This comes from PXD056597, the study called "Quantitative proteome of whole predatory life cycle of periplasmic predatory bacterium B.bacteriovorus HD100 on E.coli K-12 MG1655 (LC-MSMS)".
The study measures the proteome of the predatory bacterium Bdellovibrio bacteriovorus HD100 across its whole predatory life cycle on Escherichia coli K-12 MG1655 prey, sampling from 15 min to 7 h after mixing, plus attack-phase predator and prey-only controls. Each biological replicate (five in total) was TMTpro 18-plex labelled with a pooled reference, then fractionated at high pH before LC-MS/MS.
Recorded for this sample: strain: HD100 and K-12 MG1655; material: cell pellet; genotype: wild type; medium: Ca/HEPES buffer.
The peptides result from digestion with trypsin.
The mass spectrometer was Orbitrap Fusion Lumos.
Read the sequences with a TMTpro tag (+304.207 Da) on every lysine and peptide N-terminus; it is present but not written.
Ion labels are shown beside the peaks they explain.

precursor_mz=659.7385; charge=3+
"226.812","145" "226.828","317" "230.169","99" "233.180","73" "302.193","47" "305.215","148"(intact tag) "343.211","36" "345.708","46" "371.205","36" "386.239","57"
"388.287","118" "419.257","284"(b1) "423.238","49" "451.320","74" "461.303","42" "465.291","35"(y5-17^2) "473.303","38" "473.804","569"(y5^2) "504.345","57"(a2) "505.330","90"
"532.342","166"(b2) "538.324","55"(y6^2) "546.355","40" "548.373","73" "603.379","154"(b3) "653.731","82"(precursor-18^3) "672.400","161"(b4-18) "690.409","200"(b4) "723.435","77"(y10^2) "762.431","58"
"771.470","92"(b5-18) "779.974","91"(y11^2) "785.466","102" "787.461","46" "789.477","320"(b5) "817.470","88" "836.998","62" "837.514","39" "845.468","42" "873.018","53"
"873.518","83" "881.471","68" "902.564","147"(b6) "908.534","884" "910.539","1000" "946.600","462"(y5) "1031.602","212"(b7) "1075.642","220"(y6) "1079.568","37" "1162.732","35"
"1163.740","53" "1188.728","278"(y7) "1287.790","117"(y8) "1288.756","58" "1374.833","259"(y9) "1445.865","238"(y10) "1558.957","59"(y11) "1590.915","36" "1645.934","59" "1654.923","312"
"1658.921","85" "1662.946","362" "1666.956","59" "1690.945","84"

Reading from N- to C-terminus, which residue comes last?
R, that is, arginine.

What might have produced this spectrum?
{"NIASVLEPLKER": "99%"}

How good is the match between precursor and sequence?
The theoretical value, m/z 659.7378, yields a relative error of +1.1 ppm.

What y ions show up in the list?
y5, y6, y7, y8, y9, y10 and y11.

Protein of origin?
DNA recombination protein rmuC (Bd0545, Q6MQC9), residues 105 to 116.